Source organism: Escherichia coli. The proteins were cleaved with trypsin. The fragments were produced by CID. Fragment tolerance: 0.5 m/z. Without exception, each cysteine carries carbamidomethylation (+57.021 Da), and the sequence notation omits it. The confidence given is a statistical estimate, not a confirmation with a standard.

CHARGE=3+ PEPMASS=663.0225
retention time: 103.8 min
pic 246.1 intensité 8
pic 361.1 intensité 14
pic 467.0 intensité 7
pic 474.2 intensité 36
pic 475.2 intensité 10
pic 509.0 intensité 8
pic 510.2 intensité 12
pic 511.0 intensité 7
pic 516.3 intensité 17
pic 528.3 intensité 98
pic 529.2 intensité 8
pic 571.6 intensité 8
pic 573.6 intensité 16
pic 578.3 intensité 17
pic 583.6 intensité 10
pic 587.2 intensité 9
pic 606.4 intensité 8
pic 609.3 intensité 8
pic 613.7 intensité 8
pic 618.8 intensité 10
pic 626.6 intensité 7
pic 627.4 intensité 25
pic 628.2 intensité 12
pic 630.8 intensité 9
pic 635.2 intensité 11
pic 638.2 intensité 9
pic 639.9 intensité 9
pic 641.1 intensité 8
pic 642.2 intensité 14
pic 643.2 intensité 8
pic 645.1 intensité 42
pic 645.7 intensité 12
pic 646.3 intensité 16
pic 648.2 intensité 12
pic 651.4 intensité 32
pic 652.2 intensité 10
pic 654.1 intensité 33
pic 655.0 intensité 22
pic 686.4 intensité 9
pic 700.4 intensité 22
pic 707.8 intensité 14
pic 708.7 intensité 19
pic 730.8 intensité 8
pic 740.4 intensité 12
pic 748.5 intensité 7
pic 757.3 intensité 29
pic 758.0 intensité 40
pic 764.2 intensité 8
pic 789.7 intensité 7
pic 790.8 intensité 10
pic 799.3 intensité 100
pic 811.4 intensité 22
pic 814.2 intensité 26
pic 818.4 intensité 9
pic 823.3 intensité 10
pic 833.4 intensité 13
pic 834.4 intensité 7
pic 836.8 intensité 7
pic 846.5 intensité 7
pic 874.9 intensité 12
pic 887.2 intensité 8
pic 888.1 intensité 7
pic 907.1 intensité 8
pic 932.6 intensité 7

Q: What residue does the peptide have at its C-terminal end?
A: R (arginine).

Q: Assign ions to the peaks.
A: 246.1 y2 +AR; 361.1 y3 +D; 474.2 y4 +I; 686.4 y6 +LV; 833.4 y7 +M[+15.9949]; 932.6 y8 +V; 467.0 y8 2+; 516.3 y9 2+ +V; 609.3 y11 2+ +AN; 730.8 y13 2+ +ED; 823.3 y15 2+ +AI; 887.2 y16 2+ +Q; 528.3 b10 2+; 651.4 b12 2+ +VM[+15.9949]; 707.8 b13 2+ +L; 757.3 b14 2+ +V; 907.1 b17 2+ +IDA; 510.2 b5-NH3; 748.5 b14-H2O 2+; 573.6 y10 2+ or y5; 475.2 y4 isotope; 834.4 y7 isotope

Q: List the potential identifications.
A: {"TLQAIEDANVVM[+15.9949]LVIDAR": 0.99}

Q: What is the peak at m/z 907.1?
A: The ion b17 2+ accounts for m/z 907.1: the first 17 residues (TLQAIEDANVVMLVIDA), charge 2+.